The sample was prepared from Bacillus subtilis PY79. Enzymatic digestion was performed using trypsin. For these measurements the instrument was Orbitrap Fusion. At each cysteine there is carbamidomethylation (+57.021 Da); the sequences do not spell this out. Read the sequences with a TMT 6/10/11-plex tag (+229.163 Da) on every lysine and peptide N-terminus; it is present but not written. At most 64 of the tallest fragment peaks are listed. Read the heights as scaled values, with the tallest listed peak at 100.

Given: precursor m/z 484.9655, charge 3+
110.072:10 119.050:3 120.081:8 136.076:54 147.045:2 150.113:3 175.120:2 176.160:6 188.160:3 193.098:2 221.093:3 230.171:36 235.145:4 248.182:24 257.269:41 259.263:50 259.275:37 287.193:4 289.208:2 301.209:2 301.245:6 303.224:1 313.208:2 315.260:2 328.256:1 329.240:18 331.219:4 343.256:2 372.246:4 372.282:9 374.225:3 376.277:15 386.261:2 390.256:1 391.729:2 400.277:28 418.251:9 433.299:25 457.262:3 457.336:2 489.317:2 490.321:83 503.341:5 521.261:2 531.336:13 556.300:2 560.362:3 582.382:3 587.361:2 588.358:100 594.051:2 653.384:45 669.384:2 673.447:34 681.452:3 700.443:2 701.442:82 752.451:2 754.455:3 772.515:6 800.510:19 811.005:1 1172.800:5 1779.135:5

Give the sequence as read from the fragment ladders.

For precursor m/z 484.9655 and charge 3+: neutral mass 1451.875 Da.

The y series goes from the C-terminus, and its starting value is water plus a proton (19.018):
y1 376.277: +357.259 = K(+229.16)
y2 433.299: +57.022 = G
y3 490.321: +57.022 = G
y4 653.384: +163.063 = Y
y5 752.451: +99.067 = V
MH+ minus the last y ion: 700.43 = a gap of unknown composition

b series, reading in from the N-terminus, initial value a proton (1.007):
b1 331.219: +330.212 = T with the terminal +229.16
b2 418.251: +87.032 = S
b3 531.336: +113.085 = L/I
b4 588.358: +57.022 = G
b5 701.442: +113.084 = L/I
b6 800.510: +99.068 = V

Calculated mass 1451.875 Da; matched peptide TSLGLVYGGK. These steps cannot tell L from I.

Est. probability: 99%
Assigned peaks:
| m/z | ion |
|---|---|
| 588.358 | b4 |
| 490.321 | y3 |
| 701.442 | b5 |
| 136.076 | immonium Y |
| 653.384 | y4 |
| 230.171 | intact tag |
| 673.447 | a5 |
| 433.299 | y2 |
| 800.510 | b6 |
| 376.277 | y1 |
| 531.336 | b3 |
| 418.251 | b2 |
| 772.515 | a6 |
| 503.341 | a3 |
| 331.219 | b1 |
| 560.362 | a4 |
| 221.093 | int YG |
| 752.451 | y5 |
| 193.098 | int YG-CO |
| 303.224 | a1 |
| 390.256 | a2 |